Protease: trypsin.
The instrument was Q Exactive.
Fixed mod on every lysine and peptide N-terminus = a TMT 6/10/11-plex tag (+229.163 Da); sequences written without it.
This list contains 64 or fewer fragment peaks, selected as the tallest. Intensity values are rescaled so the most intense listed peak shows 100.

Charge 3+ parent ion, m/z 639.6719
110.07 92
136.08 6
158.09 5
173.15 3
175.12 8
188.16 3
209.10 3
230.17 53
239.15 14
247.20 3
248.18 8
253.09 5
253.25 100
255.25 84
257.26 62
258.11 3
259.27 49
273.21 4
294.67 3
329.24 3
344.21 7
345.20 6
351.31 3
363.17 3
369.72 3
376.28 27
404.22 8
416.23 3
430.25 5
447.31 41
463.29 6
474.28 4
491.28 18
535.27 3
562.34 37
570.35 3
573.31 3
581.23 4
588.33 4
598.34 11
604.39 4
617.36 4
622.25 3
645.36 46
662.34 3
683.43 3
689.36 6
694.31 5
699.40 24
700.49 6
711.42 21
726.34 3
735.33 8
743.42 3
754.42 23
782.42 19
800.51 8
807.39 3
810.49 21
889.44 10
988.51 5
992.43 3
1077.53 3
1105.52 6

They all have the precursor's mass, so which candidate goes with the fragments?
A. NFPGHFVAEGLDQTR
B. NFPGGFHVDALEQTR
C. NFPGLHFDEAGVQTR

The answer is NFPGHFVAEGLDQTR, option A.

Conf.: highly likely
Explained peaks:
Imm-H	110.07
cleaved tag	230.17
b4	645.36
a5	754.42
b5	782.42
b2	491.28
y8	889.44
y1	175.12
y3	404.22
b1	344.21
a2	463.29
y6	689.36
y9	988.51
y1-17	158.09
b3	588.33
a4	617.36
int. AEG	258.11